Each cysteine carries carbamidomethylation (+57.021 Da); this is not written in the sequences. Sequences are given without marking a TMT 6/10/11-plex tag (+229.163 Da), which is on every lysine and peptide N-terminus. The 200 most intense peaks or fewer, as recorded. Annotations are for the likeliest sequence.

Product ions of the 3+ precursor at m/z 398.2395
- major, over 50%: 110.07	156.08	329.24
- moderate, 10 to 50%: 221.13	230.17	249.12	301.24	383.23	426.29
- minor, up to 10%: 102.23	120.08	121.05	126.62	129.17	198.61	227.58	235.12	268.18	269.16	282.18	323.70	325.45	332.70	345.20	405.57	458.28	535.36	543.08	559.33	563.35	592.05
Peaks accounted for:
ion	m/z
immonium H	110.07
immonium F	120.08
y1	156.08
int(TF-CO)	221.13
whole tag	230.17
int(PH)	235.12
int(TF)	249.12
y2	269.16
b3^2	282.18
a1	301.24
b4-H2O^2	323.70
b1	329.24
b4^2	332.70
b2	426.29
a3	535.36
b3	563.35
First choice: VPHTFLIH
ID confidence: near certain, 99%
Elemental formula: C55[13C]4H90N13[15N]O12; Monoisotopic mass: 1191.6967 Da; Mass error: -0.0 ppm; Share of listed intensity explained: 87%; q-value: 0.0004; Protein match: Serine/threonine-protein kinase D2 (PRKD2, Q9BZL6); Position in protein: 263-270; Species: Homo sapiens; Precursor neutral mass: 1191.697 Da; Termini: one end was not made by the enzyme; Stretches of unproven order: F5-L6

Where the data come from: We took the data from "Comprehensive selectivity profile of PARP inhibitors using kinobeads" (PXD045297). The sample material stems from Homo sapiens. Sample details: material: lysate mix of HEK293, K-562, HepG2 cells and placenta; method: kinobeads pull-down, TMT labelled. Peptides were produced with trypsin as the protease.